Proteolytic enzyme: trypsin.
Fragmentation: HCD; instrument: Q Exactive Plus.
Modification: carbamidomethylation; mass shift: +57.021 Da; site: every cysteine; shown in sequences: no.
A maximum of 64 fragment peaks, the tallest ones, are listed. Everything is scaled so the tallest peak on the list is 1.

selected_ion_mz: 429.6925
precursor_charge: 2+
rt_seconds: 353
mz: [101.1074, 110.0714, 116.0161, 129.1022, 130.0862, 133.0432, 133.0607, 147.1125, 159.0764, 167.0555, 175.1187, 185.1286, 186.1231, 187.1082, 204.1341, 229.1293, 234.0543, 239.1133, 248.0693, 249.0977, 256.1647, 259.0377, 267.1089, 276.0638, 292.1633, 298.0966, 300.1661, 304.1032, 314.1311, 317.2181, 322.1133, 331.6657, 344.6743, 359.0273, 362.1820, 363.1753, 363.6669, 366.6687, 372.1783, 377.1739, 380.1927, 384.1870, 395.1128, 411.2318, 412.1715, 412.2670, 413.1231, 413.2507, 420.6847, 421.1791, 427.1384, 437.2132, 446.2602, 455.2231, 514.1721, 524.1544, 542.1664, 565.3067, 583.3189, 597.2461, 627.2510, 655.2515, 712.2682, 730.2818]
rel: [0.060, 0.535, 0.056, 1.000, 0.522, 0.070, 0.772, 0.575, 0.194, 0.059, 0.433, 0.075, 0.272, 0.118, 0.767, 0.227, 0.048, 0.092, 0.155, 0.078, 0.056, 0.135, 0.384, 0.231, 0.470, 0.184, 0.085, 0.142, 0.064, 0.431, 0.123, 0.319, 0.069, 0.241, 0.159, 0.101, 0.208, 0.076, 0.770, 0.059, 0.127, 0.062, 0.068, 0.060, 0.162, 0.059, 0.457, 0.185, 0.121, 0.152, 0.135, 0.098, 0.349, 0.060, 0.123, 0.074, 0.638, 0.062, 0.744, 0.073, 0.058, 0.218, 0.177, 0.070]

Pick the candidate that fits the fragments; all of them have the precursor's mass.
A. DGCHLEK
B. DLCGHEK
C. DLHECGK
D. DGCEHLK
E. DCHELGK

Option E: DCHELGK. Matched b and y ions: 3 for A, 3 for B, 5 for C, 3 for D and 12 for E.

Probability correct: 0.99
Marked peaks: Imm-K = 101.1074; Imm-H = 110.0714; y1-H2O = 129.1022; y1-NH3 = 130.0862; Imm-C(cam) = 133.0432; y1 = 147.1125; y2-H2O = 186.1231; y2-NH3 = 187.1082; y2 = 204.1341; internal HE-CO = 239.1133; a2 = 248.0693; internal HE-H2O = 249.0977; internal HE = 267.1089; b2 = 276.0638; y5++ = 292.1633; internal CH = 298.0966; y3 = 317.2181; internal HEL-H2O = 362.1820; y6-H2O++ = 363.1753; y6-NH3++ = 363.6669; y6++ = 372.1783; internal HEL = 380.1927; b3-H2O = 395.1128; b3 = 413.1231; parent-H2O++ = 420.6847; parent-NH3++ = 421.1791; internal CHE = 427.1384; internal HELG = 437.2132; y4 = 446.2602; a4 = 514.1721; b4-H2O = 524.1544; b4 = 542.1664; y5-H2O = 565.3067; y5 = 583.3189; a5 = 627.2510; b5 = 655.2515; b6 = 712.2682